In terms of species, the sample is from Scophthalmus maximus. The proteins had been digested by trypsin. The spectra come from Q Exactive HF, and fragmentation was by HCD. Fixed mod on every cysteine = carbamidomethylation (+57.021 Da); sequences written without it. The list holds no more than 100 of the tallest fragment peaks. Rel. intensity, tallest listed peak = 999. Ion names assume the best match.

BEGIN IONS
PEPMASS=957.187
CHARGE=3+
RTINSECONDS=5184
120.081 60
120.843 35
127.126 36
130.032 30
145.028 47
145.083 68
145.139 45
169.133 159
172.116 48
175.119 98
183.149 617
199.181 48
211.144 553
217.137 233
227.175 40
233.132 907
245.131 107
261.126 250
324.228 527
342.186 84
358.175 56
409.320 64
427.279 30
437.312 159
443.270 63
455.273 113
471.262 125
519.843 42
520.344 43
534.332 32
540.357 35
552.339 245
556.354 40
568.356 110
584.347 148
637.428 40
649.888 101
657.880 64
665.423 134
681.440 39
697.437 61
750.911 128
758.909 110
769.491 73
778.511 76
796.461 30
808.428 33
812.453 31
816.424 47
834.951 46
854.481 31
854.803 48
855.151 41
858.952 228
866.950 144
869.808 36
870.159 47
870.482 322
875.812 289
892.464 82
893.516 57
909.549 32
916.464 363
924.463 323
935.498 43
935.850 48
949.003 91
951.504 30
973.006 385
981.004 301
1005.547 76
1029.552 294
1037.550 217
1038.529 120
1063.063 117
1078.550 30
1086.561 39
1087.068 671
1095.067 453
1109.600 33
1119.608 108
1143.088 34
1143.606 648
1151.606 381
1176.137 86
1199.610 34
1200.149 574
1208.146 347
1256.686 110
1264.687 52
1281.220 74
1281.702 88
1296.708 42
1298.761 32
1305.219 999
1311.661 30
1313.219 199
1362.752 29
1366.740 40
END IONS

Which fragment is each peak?
y23++ at 1305.219, a2 at 233.132, y19++ at 1087.068, y20++ at 1143.606, internal LP-CO at 183.149, y21++ at 1200.149, internal LP at 211.144, internal LPI at 324.228, y17++ at 973.006, y16++ at 916.464, y23+++ at 870.482, y18++ at 1029.552, b2 at 261.126, internal PILLD at 552.339, y15++ at 858.952, internal LPIL at 437.312, b5 at 584.347, internal PILLDL at 665.423, y13++ at 750.911, b4 at 471.262, y22++ at 1256.686, y11++ at 649.888, y1 at 175.119, y7 at 769.491, a4 at 443.270, b6 at 697.437, b3 at 358.175, p-CH4SO+++ at 935.850, internal IL-CO at 199.181, y9++ iso1 at 520.344, y23-NH3++ at 1296.708, y9++ at 519.843, internal IL at 227.175, a5 at 556.354, y14++ at 808.428, y11 at 1298.761, b7 at 812.453, p-NH3+++ at 951.504, y19-NH3++ at 1078.550

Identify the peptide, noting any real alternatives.
M(ox)LPILLDLLDTDSDMELRPLTGLLR
How sure: strong, 95%
Alternatives: nothing close